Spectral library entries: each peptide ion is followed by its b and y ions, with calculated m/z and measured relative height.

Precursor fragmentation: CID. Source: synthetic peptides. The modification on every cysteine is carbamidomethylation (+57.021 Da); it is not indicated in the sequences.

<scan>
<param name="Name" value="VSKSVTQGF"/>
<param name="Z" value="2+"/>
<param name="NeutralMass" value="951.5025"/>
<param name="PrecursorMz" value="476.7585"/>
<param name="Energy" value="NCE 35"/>
<m_z>166.086 187.108 223.108 301.679 315.203 351.166 365.708 383.708 394.219 402.235 452.214 501.303 551.282 602.351 638.314 730.409 766.409 787.431 853.441</m_z>
<abundance>40.21 28.52 58.20 1.31 15.55 29.93 7.21 4.08 27.71 14.17 100.00 77.78 13.21 38.11 34.59 78.27 71.97 48.46 29.88</abundance>
<assignment>"y1" "b2" "y2" "b6++" "b3" "y3" "b7++" "y7++" "b8++" "b4" "y4" "b5" "y5" "b6" "y6" "b7" "y7" "b8" "y8"</assignment>
</scan>

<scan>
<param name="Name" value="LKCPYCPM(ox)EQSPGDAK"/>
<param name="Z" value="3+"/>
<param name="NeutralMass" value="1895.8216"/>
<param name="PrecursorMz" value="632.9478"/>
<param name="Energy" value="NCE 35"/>
<m_z>218.150 242.186 244.129 250.138 287.645 331.670 333.177 351.674 390.198 402.217 411.685 416.196 460.212 487.251 489.713 499.270 533.730 538.240 574.283 598.251 618.255 662.280 662.333 699.787 702.342 705.796 748.313 754.323 782.833 822.364 828.329 831.384 840.347 875.865 892.376 919.416 978.420 1066.452 1075.472 1195.495 1235.503 1323.553 1398.566 1410.585</m_z>
<abundance>4.28 8.73 0.53 0.02 0.14 0.40 0.33 0.37 0.42 6.49 2.62 0.41 1.62 9.39 0.43 0.36 6.50 31.76 9.92 6.74 21.12 13.13 13.13 2.42 4.49 5.48 17.86 0.13 0.28 19.82 100.00 8.39 16.04 1.07 3.06 0.08 0.90 1.15 5.01 0.88 0.44 0.16 0.04 0.24</abundance>
<assignment>"y2" "b2" "y5++" "b4++" "y6++" "b5++" "y3" "y7++" "y4" "b3" "b6++" "y8++" "b7++" "y5" "y9++" "b4" "b8++" "y10++" "y6" "b9++" "y11++" "b10++" "b5" "y12++" "y7" "b11++" "y13++" "b12++" "b13++" "b6" "y14++" "y8" "b14++" "b15++" "y15++" "b7" "y9" "b8" "y10" "b9" "y11" "b10" "y12" "b11"</assignment>
</scan>

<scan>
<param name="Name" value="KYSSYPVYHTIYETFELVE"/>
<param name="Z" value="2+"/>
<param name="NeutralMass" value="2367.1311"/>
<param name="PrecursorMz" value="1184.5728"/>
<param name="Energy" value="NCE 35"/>
<m_z>360.213 379.198 466.230 489.255 563.272 629.293 636.324 670.338 690.838 726.346 737.372 751.869 772.369 816.391 825.414 866.414 866.914 870.430 940.449 951.962 988.477 1004.970 1029.478 1038.994 1061.512 1111.046 1120.525 1125.536 1142.562 1226.584 1243.609 1339.668 1380.668 1502.731 1543.731 1631.774 1642.800 1732.822 1739.853 1879.890 1902.916 1989.948</m_z>
<abundance>0.79 0.27 0.50 1.29 0.09 3.35 0.66 0.29 0.19 0.42 0.87 0.53 0.28 1.19 4.47 2.43 2.43 0.42 4.42 0.38 5.88 18.47 3.45 5.90 55.52 100.00 2.79 7.28 0.92 3.49 0.32 9.77 6.66 4.94 3.05 6.25 0.30 2.03 5.03 1.40 0.46 0.33</abundance>
<assignment>"y3" "b3" "b4" "y4" "b9++" "b5" "y5" "b11++" "y11++" "b6" "y6" "b12++" "y12++" "b13++" "b7" "y7" "b14++" "y14++" "b15++" "y15++" "b8" "b16++" "y8" "y17++" "b17++" "b18++" "y18++" "b9" "y9" "b10" "y10" "b11" "y11" "b12" "y12" "b13" "y13" "b14" "y14" "b15" "y15" "y16"</assignment>
</scan>

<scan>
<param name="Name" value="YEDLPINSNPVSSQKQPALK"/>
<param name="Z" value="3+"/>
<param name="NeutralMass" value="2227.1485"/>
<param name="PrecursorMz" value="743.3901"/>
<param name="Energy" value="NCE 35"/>
<m_z>260.197 293.113 331.234 408.140 428.287 450.269 521.224 543.319 556.345 591.846 618.277 648.867 684.440 692.383 731.361 749.405 805.947 812.499 854.473 899.531 900.942 911.015 932.436 949.468 968.529 986.563 1033.050 1041.529 1046.479 1085.631 1143.532 1182.684 1242.600 1296.727 1329.632</m_z>
<abundance>0.10 5.71 0.02 16.71 1.03 2.65 8.83 0.28 0.85 0.75 0.89 2.36 0.52 3.78 3.75 0.78 2.55 0.40 100.00 0.71 0.82 6.54 0.57 0.16 31.35 0.49 0.88 0.37 0.44 0.08 0.17 0.23 0.21 0.02 0.13</abundance>
<assignment>"y2" "b2" "y3" "b3" "y4" "y8++" "b4" "y10++" "y5" "y11++" "b5" "y12++" "y6" "y13++" "b6" "y14++" "y15++" "y7" "y16++" "y8" "b16++" "y17++" "b8" "b17++" "y18++" "y9" "y19++" "b19++" "b9" "y10" "b10" "y11" "b11" "y12" "b12"</assignment>
</scan>

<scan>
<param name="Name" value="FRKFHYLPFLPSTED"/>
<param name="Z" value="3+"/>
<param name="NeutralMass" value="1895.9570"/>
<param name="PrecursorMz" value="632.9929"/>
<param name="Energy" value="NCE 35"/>
<m_z>263.087 290.174 304.177 358.703 364.135 432.272 440.235 451.167 496.777 545.303 548.220 579.340 618.837 659.819 661.304 675.380 716.399 723.906 733.354 767.422 797.401 817.946 875.452 879.462 882.467 905.425 992.547 1018.509 1089.599 1181.573 1236.668 1349.752</m_z>
<abundance>2.01 1.39 0.82 1.41 1.61 0.99 2.24 1.48 8.62 4.90 26.44 7.04 17.47 0.78 4.46 100.00 2.24 4.50 3.20 14.07 3.55 27.29 3.79 0.66 30.86 4.05 1.19 4.00 0.04 0.06 0.20 0.15</abundance>
<assignment>"y2" "b4++" "b2" "b5++" "y3" "b3" "b6++" "y4" "b7++" "b8++" "y5" "b4" "b9++" "y11++" "y6" "b10++" "b5" "b11++" "y12++" "b12++" "y13++" "b13++" "y14++" "b6" "b14++" "y8" "b7" "y9" "b8" "y10" "b9" "b10"</assignment>
</scan>

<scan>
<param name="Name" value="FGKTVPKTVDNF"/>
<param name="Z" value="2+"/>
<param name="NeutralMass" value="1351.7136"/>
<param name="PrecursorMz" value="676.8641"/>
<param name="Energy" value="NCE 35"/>
<m_z>205.097 280.129 333.192 362.187 395.156 410.714 430.255 434.240 460.248 494.225 533.308 537.303 574.819 594.325 595.272 603.330 630.361 723.367 758.456 820.420 859.504 919.488 958.572 1020.536 1073.599 1148.631 1187.642 1205.652</m_z>
<abundance>0.17 4.67 10.97 0.37 3.71 0.25 2.29 9.86 1.19 2.35 55.57 10.87 11.99 31.67 4.15 12.04 3.36 2.91 5.10 100.00 2.19 18.57 11.58 28.71 16.00 0.38 1.07 0.38</abundance>
<assignment>"b2" "y2" "b3" "y6++" "y3" "y7++" "b8++" "b4" "y8++" "y4" "b5" "b10++" "y10++" "b11++" "y5" "y11++" "b6" "y6" "b7" "y7" "b8" "y8" "b9" "y9" "b10" "y10" "b11" "y11"</assignment>
</scan>